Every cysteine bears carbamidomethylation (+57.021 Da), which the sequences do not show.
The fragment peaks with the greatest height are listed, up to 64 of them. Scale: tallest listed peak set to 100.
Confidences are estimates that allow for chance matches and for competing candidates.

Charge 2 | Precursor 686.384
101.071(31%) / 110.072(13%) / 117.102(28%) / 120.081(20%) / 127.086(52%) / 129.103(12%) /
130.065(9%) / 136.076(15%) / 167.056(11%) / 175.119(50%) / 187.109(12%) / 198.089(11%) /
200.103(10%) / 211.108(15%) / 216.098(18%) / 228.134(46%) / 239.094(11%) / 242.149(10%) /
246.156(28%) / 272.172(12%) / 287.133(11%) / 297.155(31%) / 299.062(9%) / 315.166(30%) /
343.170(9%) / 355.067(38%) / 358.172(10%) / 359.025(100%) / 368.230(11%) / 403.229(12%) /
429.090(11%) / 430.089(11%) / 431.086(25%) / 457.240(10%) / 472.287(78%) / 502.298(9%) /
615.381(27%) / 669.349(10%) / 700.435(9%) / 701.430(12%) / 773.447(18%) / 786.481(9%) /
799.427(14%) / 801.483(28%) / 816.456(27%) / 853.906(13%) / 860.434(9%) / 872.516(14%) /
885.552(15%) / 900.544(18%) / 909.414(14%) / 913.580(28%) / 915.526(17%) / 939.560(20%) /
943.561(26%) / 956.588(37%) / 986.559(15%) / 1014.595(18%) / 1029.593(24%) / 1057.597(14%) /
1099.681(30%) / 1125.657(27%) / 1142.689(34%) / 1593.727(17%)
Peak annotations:
y1: 175.12
imm(Q): 101.07
b3-H2O: 297.16
b3: 315.17
y6: 816.46
y7: 915.53
y8: 986.56
y9: 1057.60
y6-NH3: 799.43
y5: 701.43
b2: 187.11
b5: 457.24
Interpretation: VSQAAVDELLK[Carbamyl]R
Certainty: strong, 85%
Modified residues: carbamylation on K11
Monoisotopic mass: 1370.7518 Da
Explained intensity: 19%
Neutral mass: 1370.753 Da

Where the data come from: In terms of species, the sample is from Pseudomonas aeruginosa BWHPSA046. Target proteins of the cyclophostin/cyclipostin analog inhibitor probe CyC32yne were captured from a total lysate of Pseudomonas aeruginosa PAO1 by click-chemistry activity-based protein profiling. Probe-treated lysate was compared with a DMSO control lysate by label-free proteomics. Conditions of this sample: strain: PAO1; material: total cell lysate; extract: streptavidin enrichment of desthiobiotin-clicked proteins. Proteins were proteolysed with trypsin. Acquired on Q Exactive Plus. Fragment m/z values are singly charged equivalents where a charge could be assigned, and as recorded otherwise.